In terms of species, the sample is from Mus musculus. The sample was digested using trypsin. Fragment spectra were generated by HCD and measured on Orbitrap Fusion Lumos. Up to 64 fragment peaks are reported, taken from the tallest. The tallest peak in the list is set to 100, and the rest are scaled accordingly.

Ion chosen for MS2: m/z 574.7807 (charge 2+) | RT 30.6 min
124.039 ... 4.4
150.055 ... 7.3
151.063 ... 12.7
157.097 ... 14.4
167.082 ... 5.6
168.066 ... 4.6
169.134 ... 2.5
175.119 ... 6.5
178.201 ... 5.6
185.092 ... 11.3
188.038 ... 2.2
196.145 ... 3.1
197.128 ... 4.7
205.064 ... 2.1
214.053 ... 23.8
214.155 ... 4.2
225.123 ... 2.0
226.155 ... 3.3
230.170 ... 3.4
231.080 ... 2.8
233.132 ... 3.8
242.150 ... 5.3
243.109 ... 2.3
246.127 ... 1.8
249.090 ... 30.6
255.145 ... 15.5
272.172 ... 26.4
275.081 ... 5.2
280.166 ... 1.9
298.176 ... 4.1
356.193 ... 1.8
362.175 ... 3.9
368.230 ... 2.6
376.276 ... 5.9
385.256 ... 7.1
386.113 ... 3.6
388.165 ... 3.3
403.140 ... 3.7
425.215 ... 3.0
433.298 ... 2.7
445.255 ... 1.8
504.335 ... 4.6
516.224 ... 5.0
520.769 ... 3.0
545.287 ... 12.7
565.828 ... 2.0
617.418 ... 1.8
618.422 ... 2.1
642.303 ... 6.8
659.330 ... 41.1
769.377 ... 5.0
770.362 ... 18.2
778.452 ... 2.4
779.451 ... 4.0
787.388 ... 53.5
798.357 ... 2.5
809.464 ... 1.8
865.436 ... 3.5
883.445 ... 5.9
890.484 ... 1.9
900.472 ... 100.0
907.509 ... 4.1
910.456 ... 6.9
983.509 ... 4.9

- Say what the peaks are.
  175.12 → y1 +R
272.17 → y2 +P
385.26 → y3 +L
545.29 → y4 +C[+57.0215]
659.33 → y5 +N
787.39 → y6 +Q
900.47 → y7 +L
249.09 → b2 +TM[+15.9949]
362.18 → b3 +L
255.15 → y2-NH3
368.23 → y3-NH3
642.30 → y5-NH3
770.36 → y6-NH3
883.45 → y7-NH3
983.51 → y8-CH4SO
185.09 → b2-CH4SO
231.08 → b2-H2O
298.18 → b3-CH4SO
214.16 → int(LQ-CO)
242.15 → int(LQ)
243.11 → int(QN)
275.08 → int(NC[+57.0215])
356.19 → int(LQN)
388.17 → int(NC[+57.0215]L)
403.14 → int(QNC[+57.0215])
516.22 → int(LQNC[+57.0215])

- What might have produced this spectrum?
  TM[+15.9949]LQNC[+57.0215]LPR 99%

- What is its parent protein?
  2-hydroxyacyl-CoA lyase 1 (Hacl1, Q9QXE0), residues 410 to 418.

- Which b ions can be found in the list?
  b2 and b3.